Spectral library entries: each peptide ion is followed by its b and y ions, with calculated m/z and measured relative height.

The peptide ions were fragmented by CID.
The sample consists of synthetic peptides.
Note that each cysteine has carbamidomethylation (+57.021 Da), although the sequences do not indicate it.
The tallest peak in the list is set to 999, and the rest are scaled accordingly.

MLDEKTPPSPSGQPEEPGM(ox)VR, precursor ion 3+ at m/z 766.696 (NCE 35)
245.132 | 30 b2
274.187 | 20 y2
288.152 | 20 y5(2+)
359.676 | 10 b6(2+)
360.159 | 40 b3
456.728 | 40 b8(2+)
465.721 | 719 y8(2+)
478.244 | 20 y4
489.201 | 80 b4
500.244 | 20 b9(2+)
529.750 | 30 y9(2+)
548.771 | 20 b10(2+)
558.261 | 20 y10(2+)
575.297 | 360 y5
592.287 | 40 b11(2+)
601.777 | 20 y11(2+)
617.296 | 120 b5
620.798 | 60 b12(2+)
650.304 | 410 y12(2+)
684.827 | 709 b13(2+)
693.820 | 60 y13(2+)
704.340 | 190 y6
718.344 | 360 b6
733.353 | 70 b14(2+)
742.346 | 120 y14(2+)
790.872 | 619 y15(2+)
797.875 | 40 b15(2+)
815.397 | 40 b7
833.382 | 100 y7
841.396 | 190 y16(2+)
862.396 | 230 b16(2+)
905.444 | 100 y17(2+)
910.922 | 60 b17(2+)
912.450 | 40 b8
930.435 | 999 y8
939.433 | 20 b18(2+)
969.965 | 70 y18(2+)
999.482 | 220 b9
1012.951 | 20 b19(2+)
1027.478 | 420 y19(2+)
1058.494 | 20 y9
1062.485 | 30 b20(2+)
1084.020 | 50 y20(2+)
1115.515 | 20 y10
1183.566 | 40 b11
1202.547 | 20 y11
1240.588 | 50 b12
1368.646 | 210 b13
1386.632 | 10 y13

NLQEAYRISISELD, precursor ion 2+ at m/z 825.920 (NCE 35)
247.129 | 60 y2
356.193 | 20 b3
376.171 | 20 y3
438.222 | 20 b7(2+)
463.203 | 240 y4
466.756 | 70 y8(2+)
485.235 | 30 b4
494.764 | 20 b8(2+)
538.280 | 50 b9(2+)
548.288 | 30 y9(2+)
556.273 | 30 b5
576.288 | 90 y5
583.806 | 10 y10(2+)
594.822 | 350 b10(2+)
638.338 | 90 b11(2+)
648.328 | 60 y11(2+)
663.320 | 130 y6
702.859 | 440 b12(2+)
712.357 | 160 y12(2+)
719.336 | 70 b6
759.402 | 999 b13(2+)
768.899 | 240 y13(2+)
776.404 | 150 y7
875.437 | 150 b7
932.505 | 110 y8
988.521 | 270 b8
1075.553 | 220 b9
1095.568 | 80 y9
1166.605 | 40 y10
1188.637 | 829 b10
1275.669 | 110 b11
1295.648 | 30 y11
1404.712 | 110 b12
1423.706 | 20 y12

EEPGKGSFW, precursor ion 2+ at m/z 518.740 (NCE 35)
205.097 | 120 y1
259.092 | 70 b2
352.166 | 30 y2
389.698 | 999 y7(2+)
416.695 | 20 b8(2+)
496.219 | 80 y4
681.336 | 20 y6
778.388 | 190 y7
832.384 | 20 b8

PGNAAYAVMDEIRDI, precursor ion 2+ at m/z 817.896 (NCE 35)
269.124 | 100 b3
340.162 | 120 b4
403.230 | 180 y3
411.199 | 150 b5
516.314 | 270 y4
531.268 | 20 y9(2+)
574.262 | 230 b6
612.800 | 10 y10(2+)
645.357 | 619 y5
683.837 | 20 y12(2+)
694.835 | 519 b13(2+)
744.367 | 300 b8
752.348 | 999 b14(2+)
760.384 | 509 y6
769.369 | 50 y14(2+)
875.408 | 140 b9
891.424 | 929 y7
990.435 | 979 b10
1061.530 | 949 y9
1119.478 | 100 b11
1224.593 | 779 y10
1232.562 | 100 b12
1295.630 | 380 y11
1366.667 | 90 y12
1480.710 | 30 y13
1537.732 | 20 y14

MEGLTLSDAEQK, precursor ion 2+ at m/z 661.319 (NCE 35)
261.090 | 160 b2
275.171 | 40 y2
318.112 | 230 b3
404.214 | 60 y3
431.196 | 140 b4
475.251 | 110 y4
531.277 | 20 y10(2+)
532.244 | 100 b5
590.278 | 180 y5
595.799 | 60 y11(2+)
645.328 | 130 b6
677.310 | 629 y6
732.360 | 30 b7
790.394 | 460 y7
847.387 | 50 b8
891.442 | 999 y8
918.424 | 30 b9
1004.526 | 50 y9
1047.466 | 40 b10
1061.547 | 490 y10
1175.525 | 40 b11
1190.590 | 40 y11

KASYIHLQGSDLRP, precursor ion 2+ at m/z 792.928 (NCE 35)
272.172 | 20 y2
287.171 | 10 b3
385.256 | 689 y3
386.701 | 20 y7(2+)
407.235 | 10 b7(2+)
450.235 | 30 b4
500.283 | 40 y4
511.773 | 50 y9(2+)
563.319 | 90 b5
568.315 | 30 y10(2+)
587.315 | 30 y5
600.804 | 110 b11(2+)
644.336 | 180 y6
649.846 | 20 y11(2+)
657.346 | 20 b12(2+)
693.362 | 210 y12(2+)
700.378 | 240 b6
728.881 | 150 y13(2+)
735.397 | 999 b13(2+)
772.395 | 250 y7
813.462 | 150 b7
885.479 | 310 y8
941.520 | 120 b8
998.542 | 30 b9
1022.538 | 460 y9
1085.574 | 200 b10
1135.622 | 90 y10
1200.601 | 749 b11
1298.685 | 30 y11
1313.685 | 30 b12
1385.717 | 20 y12
1456.754 | 30 y13

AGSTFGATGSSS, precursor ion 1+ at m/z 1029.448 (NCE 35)
438.183 | 268 y5
464.214 | 73 b5
509.220 | 244 y6
521.235 | 97 b6
566.242 | 658 y7
592.273 | 292 b7
693.320 | 901 b8
713.310 | 755 y8
750.342 | 122 b9
814.358 | 439 y9
837.374 | 877 b10
901.390 | 512 y10
924.406 | 999 b11
958.411 | 97 y11

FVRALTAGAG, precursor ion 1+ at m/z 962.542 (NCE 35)
275.135 | 20 y4
376.183 | 50 y5
403.245 | 559 b3
474.282 | 240 b4
489.267 | 30 y6
560.304 | 70 y7
587.366 | 240 b5
688.414 | 240 b6
716.405 | 240 y8
759.451 | 360 b7
815.473 | 190 y9
816.473 | 470 b8
887.510 | 999 b9

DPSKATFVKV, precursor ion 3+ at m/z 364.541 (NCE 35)
118.086 | 10 y1
173.128 | 20 y3(2+)
213.087 | 102 b2
246.181 | 173 y2
250.129 | 20 b5(2+)
297.186 | 71 y5(2+)
300.119 | 133 b3
332.705 | 316 y6(2+)
345.250 | 214 y3
374.187 | 20 b7(2+)
396.753 | 51 y7(2+)
423.721 | 10 b8(2+)
428.214 | 20 b4
440.269 | 999 y8(2+)
487.769 | 61 b9(2+)
488.795 | 133 y9(2+)
492.318 | 245 y4
499.251 | 51 b5
593.366 | 20 y5
600.299 | 51 b6
664.403 | 20 y6
846.436 | 10 b8